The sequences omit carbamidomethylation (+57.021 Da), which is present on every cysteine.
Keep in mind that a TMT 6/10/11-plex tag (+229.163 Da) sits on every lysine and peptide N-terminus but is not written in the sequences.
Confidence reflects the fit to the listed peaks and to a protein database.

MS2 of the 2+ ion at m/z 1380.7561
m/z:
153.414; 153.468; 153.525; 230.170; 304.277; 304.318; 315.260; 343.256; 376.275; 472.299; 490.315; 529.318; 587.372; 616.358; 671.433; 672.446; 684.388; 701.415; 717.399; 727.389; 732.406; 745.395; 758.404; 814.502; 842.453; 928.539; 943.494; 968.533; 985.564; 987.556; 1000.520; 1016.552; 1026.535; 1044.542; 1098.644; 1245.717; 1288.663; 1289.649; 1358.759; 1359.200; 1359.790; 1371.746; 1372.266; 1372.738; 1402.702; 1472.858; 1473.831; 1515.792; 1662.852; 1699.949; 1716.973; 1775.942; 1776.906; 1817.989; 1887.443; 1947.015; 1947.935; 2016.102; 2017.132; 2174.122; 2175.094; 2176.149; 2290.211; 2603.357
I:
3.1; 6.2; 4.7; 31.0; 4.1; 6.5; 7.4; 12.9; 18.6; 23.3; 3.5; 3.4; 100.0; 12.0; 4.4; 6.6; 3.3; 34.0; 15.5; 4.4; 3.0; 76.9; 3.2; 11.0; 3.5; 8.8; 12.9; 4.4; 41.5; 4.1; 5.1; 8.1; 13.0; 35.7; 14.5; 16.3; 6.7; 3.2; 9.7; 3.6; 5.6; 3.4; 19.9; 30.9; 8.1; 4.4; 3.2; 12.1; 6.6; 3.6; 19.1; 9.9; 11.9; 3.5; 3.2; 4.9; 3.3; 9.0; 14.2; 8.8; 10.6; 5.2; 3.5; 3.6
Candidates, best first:
  IEGSEPTTPFNLFIGNLNPNK (prob. 0.99)
Mods: only the fixed ones
Chemical formula: C120[13C]8H200N28[15N]2O37
Theoretical neutral mass: 2759.4900 Da
Precursor mass error: +2.8 ppm
Bonds covered: 19 of 20
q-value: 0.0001
What each peak is:
- whole tag, 230.170
- a1, 315.260
- b1, 343.256
- y1, 376.275
- b2, 472.299
- y2, 490.315
- b3, 529.318
- y3, 587.372
- b4, 616.358
- y4-NH3, 684.388
- y4, 701.415
- a5, 717.399
- b5-H2O, 727.389
- int(PFNLFI), 732.406
- b5, 745.395
- y5, 814.502
- b6, 842.453
- y6, 928.539
- b7, 943.494
- y7-NH3, 968.533
- y7, 985.564
- a8, 1016.552
- b8-H2O, 1026.535
- b8, 1044.542
- y8, 1098.644
- y9, 1245.717
- b10, 1288.663
- parent-H2O(2+), 1371.746
- parent-NH3(2+), 1372.266
- b11, 1402.702
- y11, 1472.858
- b12, 1515.792
- b13, 1662.852
- y13-NH3, 1699.949
- y13, 1716.973
- b14, 1775.942
- y14, 1817.989
- b16, 1947.015
- y16, 2016.102
- b18, 2174.122

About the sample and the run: The biological material was derived from Rattus norvegicus. Proteolytic enzyme: trypsin. MS/MS on Q Exactive HF, fragmentation by HCD.